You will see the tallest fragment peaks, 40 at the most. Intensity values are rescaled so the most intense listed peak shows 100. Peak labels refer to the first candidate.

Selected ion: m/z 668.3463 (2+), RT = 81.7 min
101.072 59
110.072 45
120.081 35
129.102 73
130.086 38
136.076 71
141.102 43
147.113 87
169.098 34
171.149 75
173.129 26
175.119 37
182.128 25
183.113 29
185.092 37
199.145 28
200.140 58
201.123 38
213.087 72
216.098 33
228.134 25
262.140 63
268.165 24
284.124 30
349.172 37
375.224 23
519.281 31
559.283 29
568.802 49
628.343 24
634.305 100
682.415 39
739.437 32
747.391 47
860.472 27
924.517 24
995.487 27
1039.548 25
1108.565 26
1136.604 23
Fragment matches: y1 +K at 147.113, y2 +D at 262.140, y3 +S at 349.172, y5 +GI at 519.281, y6 +N(deam) at 634.305, y7 +I at 747.391, y8 +L at 860.472, b2 +LS at 201.123, y1-18 at 129.102, y1-17 at 130.086, y10-18^2 at 559.283, b2-18 at 183.113, a2 at 173.129, Imm-Q at 101.072
Proposed peptide: LSQM(ox)LIN(deam)GISDK
Est. probability: 99%
Other contenders: -
Molecular formula: C56H98N14O21S; Theoretical neutral mass: 1334.6752 Da; Mass error: +2.2 ppm; Matched intensity: 42%; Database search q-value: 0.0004

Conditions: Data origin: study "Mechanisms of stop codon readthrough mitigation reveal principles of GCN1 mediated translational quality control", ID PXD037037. Species in the dataset: Caenorhabditis elegans and Homo sapiens. Protease: trypsin. The mass spectrometer used was Q Exactive HF, with HCD as the fragmentation method.